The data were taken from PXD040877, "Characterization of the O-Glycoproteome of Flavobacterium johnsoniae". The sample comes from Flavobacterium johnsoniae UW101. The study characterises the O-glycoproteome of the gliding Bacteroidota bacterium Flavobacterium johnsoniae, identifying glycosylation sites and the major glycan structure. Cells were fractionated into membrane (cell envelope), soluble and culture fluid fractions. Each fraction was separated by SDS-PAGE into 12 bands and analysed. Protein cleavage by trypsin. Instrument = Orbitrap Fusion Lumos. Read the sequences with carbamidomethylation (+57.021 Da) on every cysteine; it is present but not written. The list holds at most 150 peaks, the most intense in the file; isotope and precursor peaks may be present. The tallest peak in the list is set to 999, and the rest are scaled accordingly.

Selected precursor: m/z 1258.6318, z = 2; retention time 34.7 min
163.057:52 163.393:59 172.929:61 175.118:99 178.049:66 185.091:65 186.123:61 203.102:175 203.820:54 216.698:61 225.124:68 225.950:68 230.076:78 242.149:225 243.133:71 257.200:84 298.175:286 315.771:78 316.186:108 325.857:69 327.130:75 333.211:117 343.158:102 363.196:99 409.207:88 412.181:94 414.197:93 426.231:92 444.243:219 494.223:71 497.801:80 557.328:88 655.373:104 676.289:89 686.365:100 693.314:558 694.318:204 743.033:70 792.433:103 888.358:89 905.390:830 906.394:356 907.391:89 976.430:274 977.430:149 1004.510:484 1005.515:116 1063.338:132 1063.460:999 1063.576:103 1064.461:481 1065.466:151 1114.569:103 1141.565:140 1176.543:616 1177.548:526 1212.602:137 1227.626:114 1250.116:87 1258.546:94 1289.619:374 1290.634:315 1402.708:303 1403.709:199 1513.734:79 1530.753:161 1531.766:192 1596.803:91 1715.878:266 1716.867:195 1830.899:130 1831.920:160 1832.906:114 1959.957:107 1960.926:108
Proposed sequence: TTLQLEN[Deamidated]GKQLIISAPDNSETSR [95%]
Molecular formula: C105H178N30O41; Monoisotopic mass: 2515.2766 Da; Mass error: -10.9 ppm; Explained intensity: 77%; From protein: Glycoside hydrolase family 92 (Fjoh_2715, A5FGD4); Position in protein: 682-704; Protein's organism: Flavobacterium johnsoniae
Peak identities: {"175.118": "y1", "363.196": "y3", "693.314": "y6", "905.390": "y8", "976.430": "y9", "1063.460": "y10", "1176.543": "y11", "1289.619": "y12", "1402.708": "y13", "1530.753": "y14", "1715.878": "y16", "1830.899": "y17", "1959.957": "y18", "203.102": "b2", "316.186": "b3", "444.243": "b4", "557.328": "b5", "686.365": "b6", "1114.569": "b10", "676.289": "y6-NH3", "888.358": "y8-NH3", "1513.734": "y14-NH3", "185.091": "b2-H2O", "298.175": "b3-H2O", "426.231": "b4-H2O", "1004.510": "b19-NH3²⁺", "1250.116": "parent-NH3²⁺", "186.123": "internal GK", "225.124": "internal LE-H2O", "230.076": "internal DN", "242.149": "internal LQ", "243.133": "internal LE", "327.130": "internal PDN", "694.318": "y6 iso1", "906.394": "y8 iso1", "907.391": "y8 iso2", "977.430": "y9 iso1", "1064.461": "y10 iso1", "1065.466": "y10 iso2", "1177.548": "y11 iso1", "1290.634": "y12 iso1", "1403.709": "y13 iso1", "1531.766": "y14 iso1"}